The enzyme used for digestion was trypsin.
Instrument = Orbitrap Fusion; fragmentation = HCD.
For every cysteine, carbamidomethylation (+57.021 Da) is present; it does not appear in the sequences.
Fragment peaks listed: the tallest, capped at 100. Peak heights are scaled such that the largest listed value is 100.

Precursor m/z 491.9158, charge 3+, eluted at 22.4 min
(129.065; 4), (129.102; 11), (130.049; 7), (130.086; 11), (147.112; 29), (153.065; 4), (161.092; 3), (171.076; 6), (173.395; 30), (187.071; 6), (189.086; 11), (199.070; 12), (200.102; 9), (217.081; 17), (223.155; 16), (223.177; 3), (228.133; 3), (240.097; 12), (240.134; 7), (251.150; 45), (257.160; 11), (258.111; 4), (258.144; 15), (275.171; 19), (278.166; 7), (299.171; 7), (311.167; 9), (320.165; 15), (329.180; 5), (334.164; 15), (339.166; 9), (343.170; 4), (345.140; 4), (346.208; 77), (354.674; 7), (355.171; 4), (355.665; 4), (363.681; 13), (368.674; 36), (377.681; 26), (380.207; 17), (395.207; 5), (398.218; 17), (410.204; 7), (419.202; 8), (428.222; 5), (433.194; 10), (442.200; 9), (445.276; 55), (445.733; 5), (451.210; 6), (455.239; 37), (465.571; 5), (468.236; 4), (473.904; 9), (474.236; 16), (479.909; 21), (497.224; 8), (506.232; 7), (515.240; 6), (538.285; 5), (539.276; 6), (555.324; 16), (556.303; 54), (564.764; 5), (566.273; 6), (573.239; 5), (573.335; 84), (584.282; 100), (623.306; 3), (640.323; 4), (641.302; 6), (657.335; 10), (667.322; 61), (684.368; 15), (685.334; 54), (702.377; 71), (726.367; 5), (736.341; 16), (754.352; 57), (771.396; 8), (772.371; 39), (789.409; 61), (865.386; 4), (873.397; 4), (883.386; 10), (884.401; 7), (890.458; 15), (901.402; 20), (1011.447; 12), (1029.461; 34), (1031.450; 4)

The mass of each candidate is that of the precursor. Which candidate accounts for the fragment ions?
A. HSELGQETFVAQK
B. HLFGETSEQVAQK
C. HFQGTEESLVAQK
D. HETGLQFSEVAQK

The answer is B, HLFGETSEQVAQK.

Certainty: secure
Ions assigned:
129.102 → y1-H2O
130.086 → y1-NH3
147.112 → y1
161.092 → int TS-CO
171.076 → int TS-H2O
187.071 → int GE
189.086 → int TS
199.070 → int SE-H2O
200.102 → int AQ
217.081 → int SE
223.155 → a2
228.133 → int QV
251.150 → b2
257.160 → y2-H2O
258.144 → y2-NH3
275.171 → y2
299.171 → int QVA
329.180 → y3-NH3
334.164 → b6-H2O²⁺
343.170 → b6²⁺
345.140 → int SEQ
346.208 → y3
377.681 → b7-H2O²⁺
380.207 → b3-H2O
395.207 → y7²⁺
398.218 → b3
442.200 → b8-H2O²⁺
445.276 → y4
445.733 → y8²⁺
451.210 → b8²⁺
455.239 → b4
506.232 → b9-H2O²⁺
515.240 → b9²⁺
556.303 → y5-NH3
564.764 → b10²⁺
566.273 → b5-H2O
573.335 → y5
584.282 → b5
657.335 → a6
667.322 → b6-H2O
684.368 → y6-H2O
685.334 → b6
702.377 → y6
754.352 → b7-H2O
771.396 → y7-H2O
789.409 → y7
883.386 → b8-H2O
890.458 → y8
901.402 → b8
1011.447 → b9-H2O
1029.461 → b9